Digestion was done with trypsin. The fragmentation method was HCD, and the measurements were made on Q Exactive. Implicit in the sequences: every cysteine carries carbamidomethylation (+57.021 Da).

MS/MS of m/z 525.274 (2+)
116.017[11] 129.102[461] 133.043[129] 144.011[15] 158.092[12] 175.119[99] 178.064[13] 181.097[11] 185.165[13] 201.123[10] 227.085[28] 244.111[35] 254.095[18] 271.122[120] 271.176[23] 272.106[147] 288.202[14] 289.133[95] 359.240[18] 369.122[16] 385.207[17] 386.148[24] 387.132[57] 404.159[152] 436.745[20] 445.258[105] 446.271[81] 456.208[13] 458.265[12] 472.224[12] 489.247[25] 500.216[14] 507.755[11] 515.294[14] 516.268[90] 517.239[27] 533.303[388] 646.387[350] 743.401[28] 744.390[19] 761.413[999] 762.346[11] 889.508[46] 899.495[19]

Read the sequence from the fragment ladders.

The precursor is at m/z 525.274, its charge is 2+, and its neutral mass is 1048.533 Da.

y series from the C-terminal end, starting value H2O + H+ (19.018):
y1 175.119: +156.101 = R
y2 288.202: +113.083 = L/I
y3 359.240: +71.038 = A
y4 446.271: +87.031 = S
y5 533.303: +87.032 = S
y6 646.387: +113.084 = L/I
y7 761.413: +115.026 = D
y8 889.508: +128.095 = K
The last y ion falls 160.03 short of MH+, which corresponds to C(+57.02)

b series, reading in from the N-terminus, initial value a proton (1.007):
b2 289.133: +288.126 = a mass that would fit C(+57.02) + K
b3 404.159: +115.026 = D
b4 517.239: +113.080 = L/I
b ion 762.346: +245.107 = a gap, left open
How far from the last b ion to MH+ minus water? 269.18 = a mass that would fit L/I + R

For the matched peptide, CKDISSALR, the calculated mass is 1048.534 Da. The steps do not tell L from I, so the letters chosen there are not shown by the ladders.

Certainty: 99%
Annotated peaks: 175.119 (y1+), 288.202 (y2+), 359.240 (y3+), 446.271 (y4+), 533.303 (y5+), 646.387 (y6+), 761.413 (y7+), 889.508 (y8+), 445.258 (y8++), 289.133 (b2+), 404.159 (b3+), 517.239 (b4+), 762.346 (b7+), 158.092 (y1-NH3+), 271.176 (y2-NH3+), 515.294 (y5-H2O+), 743.401 (y7-H2O+), 744.390 (y7-NH3+), 436.745 (y8-NH3++), 271.122 (b2-H2O+), 272.106 (b2-NH3+), 386.148 (b3-H2O+), 387.132 (b3-NH3+), 500.216 (b4-NH3+), 133.043 (a1+), 489.247 (a4+), 516.268 (precursor-H2O++), 201.123 (int IS)